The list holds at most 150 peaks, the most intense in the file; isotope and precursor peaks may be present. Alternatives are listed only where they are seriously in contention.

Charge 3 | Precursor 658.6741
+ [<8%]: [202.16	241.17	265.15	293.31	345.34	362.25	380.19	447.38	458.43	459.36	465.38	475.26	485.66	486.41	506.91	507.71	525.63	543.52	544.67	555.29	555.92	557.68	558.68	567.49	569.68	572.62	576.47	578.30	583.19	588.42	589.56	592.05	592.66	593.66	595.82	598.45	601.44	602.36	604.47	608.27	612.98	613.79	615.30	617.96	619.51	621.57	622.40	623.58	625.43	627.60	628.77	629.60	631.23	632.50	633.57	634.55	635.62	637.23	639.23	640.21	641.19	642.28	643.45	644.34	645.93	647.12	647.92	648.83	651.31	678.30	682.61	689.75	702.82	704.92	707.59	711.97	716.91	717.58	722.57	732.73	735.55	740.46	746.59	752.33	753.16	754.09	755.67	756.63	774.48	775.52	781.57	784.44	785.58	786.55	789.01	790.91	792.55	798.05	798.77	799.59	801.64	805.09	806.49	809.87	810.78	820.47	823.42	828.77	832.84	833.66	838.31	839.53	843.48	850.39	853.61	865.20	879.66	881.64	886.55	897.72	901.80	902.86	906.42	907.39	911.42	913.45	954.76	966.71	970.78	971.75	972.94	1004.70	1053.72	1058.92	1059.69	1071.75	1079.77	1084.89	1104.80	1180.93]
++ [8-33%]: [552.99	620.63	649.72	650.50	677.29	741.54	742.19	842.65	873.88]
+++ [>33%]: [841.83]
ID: YESIELGPDSKPDSPVIK
Certainty: 99%
Modifications: none
Molecular formula: C88H140N20O31
Explained intensity: 37%
Bonds covered: 7 of 17
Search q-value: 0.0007
Taxon: Selaginella moellendorffii
Explained peaks:
755.67 y7
592.05 y11^2
620.63 y12^2 +G
677.29 y13^2 +L
741.54 y14^2 +E
798.05 y15^2 +I
841.83 y16^2 +S
293.31 b2 +YE
735.55 b6
792.55 b7 +G
717.58 b6-H2O
756.63 y7+i

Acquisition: The sample was taken from Selaginella moellendorffii. Conditions of this sample: run type: fraction series; material: green tissue; extract: native protein extract, size exclusion chromatography; fraction: SEC fraction 12. Digest: trypsin. Mass spectrometer: Orbitrap Fusion Lumos. Fragments were measured at unit resolution, so match them within 0.5 m/z.